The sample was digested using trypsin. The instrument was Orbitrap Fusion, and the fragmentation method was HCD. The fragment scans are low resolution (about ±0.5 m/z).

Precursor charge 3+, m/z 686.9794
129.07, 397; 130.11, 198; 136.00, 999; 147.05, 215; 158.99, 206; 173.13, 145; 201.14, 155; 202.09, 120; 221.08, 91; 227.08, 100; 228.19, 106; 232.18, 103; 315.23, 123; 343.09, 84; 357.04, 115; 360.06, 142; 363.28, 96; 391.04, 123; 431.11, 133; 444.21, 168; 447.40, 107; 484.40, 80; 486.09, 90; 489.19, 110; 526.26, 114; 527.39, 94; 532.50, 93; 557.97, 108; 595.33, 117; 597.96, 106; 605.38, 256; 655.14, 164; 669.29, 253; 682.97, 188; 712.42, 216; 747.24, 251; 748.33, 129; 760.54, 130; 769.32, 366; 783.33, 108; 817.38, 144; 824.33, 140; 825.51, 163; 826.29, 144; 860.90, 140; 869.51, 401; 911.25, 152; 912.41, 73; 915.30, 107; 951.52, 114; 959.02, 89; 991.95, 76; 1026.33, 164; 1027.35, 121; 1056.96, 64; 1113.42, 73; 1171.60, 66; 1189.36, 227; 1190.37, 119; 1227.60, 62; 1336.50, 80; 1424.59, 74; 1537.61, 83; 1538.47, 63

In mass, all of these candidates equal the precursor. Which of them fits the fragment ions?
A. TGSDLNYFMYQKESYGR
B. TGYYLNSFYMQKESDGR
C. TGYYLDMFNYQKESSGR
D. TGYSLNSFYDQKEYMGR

The answer is D, TGYSLNSFYDQKEYMGR. Number of matched b and y ions: 3 for A, 6 for B, 4 for C and 17 for D.

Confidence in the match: very high, 99%
Matched peaks: 526.26 -> y_4 | 655.14 -> y_5 +E | 783.33 -> y_6 +K | 911.25 -> y_7 +Q | 1026.33 -> y_8 +D | 1189.36 -> y_9 +Y | 595.33 -> y_9^2+ | 1336.50 -> y_10 +F | 669.29 -> y_10^2+ | 712.42 -> y_11^2+ +S | 1537.61 -> y_12 +N | 769.32 -> y_12^2+ | 869.51 -> y_14^2+ +SL | 158.99 -> b_2 +TG | 391.04 -> b_4-18 | 136.00 -> imm. Y | 912.41 -> y_7 isotope | 1027.35 -> y_8 isotope | 1190.37 -> y_9 isotope | 1538.47 -> y_12 isotope